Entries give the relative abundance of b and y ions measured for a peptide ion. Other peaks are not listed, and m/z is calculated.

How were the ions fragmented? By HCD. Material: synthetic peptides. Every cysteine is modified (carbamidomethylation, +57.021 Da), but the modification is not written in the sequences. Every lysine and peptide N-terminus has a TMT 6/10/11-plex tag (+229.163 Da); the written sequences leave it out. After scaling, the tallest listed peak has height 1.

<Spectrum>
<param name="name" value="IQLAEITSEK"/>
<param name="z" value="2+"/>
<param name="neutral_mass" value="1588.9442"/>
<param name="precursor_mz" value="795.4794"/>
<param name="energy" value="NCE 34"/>
<moz>343.2543 376.2757 471.3128 505.3183 584.3969 592.3503 655.4340 693.3980 784.4766 806.4821 897.5607 935.5247 998.6083 1006.5618 1085.6404 1119.6459 1214.6830 1247.7045</moz>
<intensity>1.00 0.98 0.79 0.16 0.58 0.35 0.39 0.59 0.72 0.39 0.36 0.29 0.11 0.47 0.05 0.25 0.10 0.31</intensity>
<ion>"b1" "y1" "b2" "y2" "b3" "y3" "b4" "y4" "b5" "y5" "b6" "y6" "b7" "y7" "b8" "y8" "b9" "y9"</ion>
</Spectrum>

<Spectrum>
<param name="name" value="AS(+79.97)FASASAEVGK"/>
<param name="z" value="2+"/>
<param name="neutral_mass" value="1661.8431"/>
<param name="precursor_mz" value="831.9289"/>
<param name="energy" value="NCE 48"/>
<moz>301.2073 376.2757 433.2972 468.2057 532.3656 661.4082 732.4453 819.4774 977.5465</moz>
<intensity>1.00 0.32 0.50 0.02 0.20 0.03 0.03 0.04 0.02</intensity>
<ion>"b1" "y1" "y2" "b2" "y3" "y4" "y5" "y6" "y8"</ion>
</Spectrum>

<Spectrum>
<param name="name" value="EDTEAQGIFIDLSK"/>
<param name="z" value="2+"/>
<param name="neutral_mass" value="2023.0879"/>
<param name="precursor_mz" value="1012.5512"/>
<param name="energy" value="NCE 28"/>
<moz>359.2128 376.2757 463.3078 474.2397 575.2874 576.3918 691.4188 704.3300 775.3671 804.5028 903.4257 951.5712 960.4471 1064.6553 1073.5312 1121.6768 1220.5996 1249.7354 1320.7725 1333.6837 1448.7107 1550.8628 1561.7947</moz>
<intensity>0.21 0.32 0.33 0.70 0.13 1.00 0.33 0.36 0.25 0.14 0.28 0.32 0.15 0.06 0.23 0.17 0.07 0.06 0.07 0.06 0.10 0.05 0.01</intensity>
<ion>"b1" "y1" "y2" "b2" "b3" "y3" "y4" "b4" "b5" "y5" "b6" "y6" "b7" "y7" "b8" "y8" "b9" "y9" "y10" "b10" "b11" "y12" "b12"</ion>
</Spectrum>

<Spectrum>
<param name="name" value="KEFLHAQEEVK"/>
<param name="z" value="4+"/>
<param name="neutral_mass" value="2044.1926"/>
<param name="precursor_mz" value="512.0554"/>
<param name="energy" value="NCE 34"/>
<moz>238.1757 294.2177 358.7390 371.8989 376.2757 395.5779 431.2476 432.2732 438.2641 475.3441 481.2783 488.8152 524.2925 557.3447 592.8632 604.3867 656.8925 721.4138 733.4293 785.9351 861.4879 863.5391 932.5250 976.6232</moz>
<intensity>0.04 0.02 0.10 0.70 0.87 0.24 0.02 0.33 0.59 0.49 0.41 1.00 0.23 0.63 0.29 0.22 0.05 0.03 0.22 0.04 0.04 0.01 0.02 0.03</intensity>
<ion>"y2++" "b1++" "b2++" "b5+++" "y1" "b6+++" "y5++" "b3++" "b7+++" "y2" "b8+++" "b4++" "b9+++" "b5++" "b6++" "y3" "b7++" "b8++" "y4" "b9++" "y5" "b3" "y6" "b4"</ion>
</Spectrum>

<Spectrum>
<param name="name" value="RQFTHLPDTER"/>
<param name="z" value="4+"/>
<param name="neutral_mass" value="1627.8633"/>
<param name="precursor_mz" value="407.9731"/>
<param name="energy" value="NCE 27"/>
<moz>175.1190 300.5065 304.1616 309.1481 338.2012 365.6901 381.7266 405.2092 408.8944 450.2561 506.7981 520.2361 617.2889 899.5049</moz>
<intensity>0.05 0.09 0.01 0.73 0.02 0.03 0.04 0.14 0.03 1.00 0.18 0.12 0.22 0.01</intensity>
<ion>"y1" "b5+++" "y2" "y5++" "b6+++" "y6++" "b4++" "y3" "b8+++" "b5++" "b6++" "y4" "y5" "b5"</ion>
</Spectrum>

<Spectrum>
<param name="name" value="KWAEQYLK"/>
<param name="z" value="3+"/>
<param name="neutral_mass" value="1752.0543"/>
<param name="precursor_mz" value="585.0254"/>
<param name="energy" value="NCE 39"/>
<moz>245.1835 294.2177 376.2757 387.2574 422.7759 487.2972 489.3598 551.3265 587.4281 632.8582 652.4232 689.4002 773.5074 780.4817 844.5446 909.5243 973.5871 980.5614 1101.6458 1166.6407 1264.7090 1377.7931</moz>
<intensity>0.02 0.41 0.90 0.43 0.53 0.86 0.63 1.00 0.20 0.43 0.41 0.16 0.05 0.20 0.05 0.14 0.09 0.10 0.07 0.09 0.03 0.01</intensity>
<ion>"y2++" "b1++" "y1" "b2++" "b3++" "b4++" "y2" "b5++" "b1" "b6++" "y3" "b7++" "b2" "y4" "b3" "y5" "b4" "y6" "b5" "y7" "b6" "b7"</ion>
</Spectrum>

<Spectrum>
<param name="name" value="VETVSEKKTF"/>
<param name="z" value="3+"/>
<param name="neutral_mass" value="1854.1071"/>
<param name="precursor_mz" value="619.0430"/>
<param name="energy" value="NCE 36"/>
<moz>329.2386 458.2812 491.3285 555.8498 559.3289 599.3658 616.3685 624.3918 648.9000 658.3973 699.4238 745.4293 763.9451 874.4719 981.6497 1197.7244 1296.7927 1526.8831</moz>
<intensity>0.50 0.45 0.39 0.10 0.36 0.34 0.18 0.27 0.17 0.29 0.49 0.23 1.00 0.20 0.08 0.21 0.05 0.08</intensity>
<ion>"b1" "b2" "y4++" "y5++" "b3" "y6++" "b7++" "y3" "y7++" "b4" "y8++" "b5" "y9++" "b6" "y4" "y6" "y7" "y9"</ion>
</Spectrum>

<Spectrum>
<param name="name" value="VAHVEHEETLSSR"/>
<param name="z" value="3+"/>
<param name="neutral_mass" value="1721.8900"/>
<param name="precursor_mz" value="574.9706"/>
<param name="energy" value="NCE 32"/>
<moz>175.1190 262.1510 269.1710 318.7052 329.2386 349.1830 383.2265 400.2757 451.7559 462.2671 479.7331 516.2772 537.3347 544.2543 563.3148 580.7985 593.7886 631.3223 636.4031 662.3180 692.3574 697.8366 765.4457 821.4000 958.4589 1087.5015</moz>
<intensity>0.14 0.04 0.56 0.20 0.05 0.11 0.57 0.28 0.51 0.11 1.00 0.63 0.74 0.21 0.37 0.26 0.16 0.08 0.40 0.05 0.66 0.09 0.84 0.95 0.45 0.22</intensity>
<ion>"y1" "y2" "b3++" "b4++" "b1" "y3" "b5++" "b2" "b6++" "y4" "y8++" "b7++" "b3" "y9++" "y5" "b8++" "y10++" "b9++" "b4" "y11++" "y6" "y12++" "b5" "y7" "y8" "y9"</ion>
</Spectrum>